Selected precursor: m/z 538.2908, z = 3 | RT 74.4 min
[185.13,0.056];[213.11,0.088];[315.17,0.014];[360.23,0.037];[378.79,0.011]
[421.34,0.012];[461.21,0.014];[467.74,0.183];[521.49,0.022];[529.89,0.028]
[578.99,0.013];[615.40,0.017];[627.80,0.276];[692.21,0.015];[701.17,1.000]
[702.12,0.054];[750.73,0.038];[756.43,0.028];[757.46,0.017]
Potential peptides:
1) LVFPDWVPHDFLK: 99%
PTMs: none
Chemical formula: C81H113N17O18
Calculated mass: 1611.8449 Da
Precursor error: +3.5 ppm
Matched intensity: 91%
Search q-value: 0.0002
Observed mass: 1611.851 Da
Order not fixed by the main ion series: P4-D5, W6-V7, P8-K13
Fragment matches: 185.13 a2, 213.11 b2, 360.23 b3, 467.74 y11+++, 521.49 y8++, 627.80 y10++, 701.17 y11++, 750.73 y12++, 756.43 y6, 757.46 y6 iso1

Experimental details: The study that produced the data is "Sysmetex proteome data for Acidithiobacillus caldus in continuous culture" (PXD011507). The sample under study is from Acidithiobacillus caldus. The protease here was trypsin. The measurements used LTQ Orbitrap Elite as the mass spectrometer and CID for fragmentation. Fragment m/z values are accurate only to about 0.5.